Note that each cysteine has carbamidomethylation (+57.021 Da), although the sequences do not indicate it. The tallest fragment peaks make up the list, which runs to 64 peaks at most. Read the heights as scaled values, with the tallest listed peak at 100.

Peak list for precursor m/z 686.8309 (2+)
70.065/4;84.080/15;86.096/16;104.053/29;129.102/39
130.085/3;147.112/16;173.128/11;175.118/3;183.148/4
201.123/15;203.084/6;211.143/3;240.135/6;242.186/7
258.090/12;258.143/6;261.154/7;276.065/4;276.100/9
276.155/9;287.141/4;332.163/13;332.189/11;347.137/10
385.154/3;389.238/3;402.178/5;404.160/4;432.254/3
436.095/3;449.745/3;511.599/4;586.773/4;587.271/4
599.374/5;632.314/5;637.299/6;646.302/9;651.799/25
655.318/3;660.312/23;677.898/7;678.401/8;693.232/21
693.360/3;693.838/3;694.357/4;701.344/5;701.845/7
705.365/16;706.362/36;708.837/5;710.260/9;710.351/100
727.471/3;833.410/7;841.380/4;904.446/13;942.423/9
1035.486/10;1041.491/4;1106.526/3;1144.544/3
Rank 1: SLMVTADHGNAEK (99%)
Error: +1.4 ppm | Backbone bonds with an ion: 7 of 12 | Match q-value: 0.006 | Protein match: 2,3-bisphosphoglycerate-independent phosphoglycerate mutase (ipgm-1, G5EFZ1) | Precursor neutral mass: 1371.647 Da | Order not fixed by the main ion series: S1-L2, A6-D7, H8-A11
Peak labels:
mz,ion
84.080,immonium K-17
86.096,immonium L/I
104.053,immonium M
129.102,y1-18
130.085,y1-17
147.112,y1
173.128,a2
201.123,b2
258.143,y2-18
276.155,y2
332.163,b3
586.773,y11^2+
587.271,y11^2+ isotope
637.299,y6-18
655.318,y6
841.380,y8
942.423,y9
1041.491,y10

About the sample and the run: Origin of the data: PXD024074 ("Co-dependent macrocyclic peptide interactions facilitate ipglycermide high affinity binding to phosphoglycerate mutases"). Proteolytic enzyme: trypsin. The instrument in this experiment was 6550 iFunnel Q-TOF LC/MS.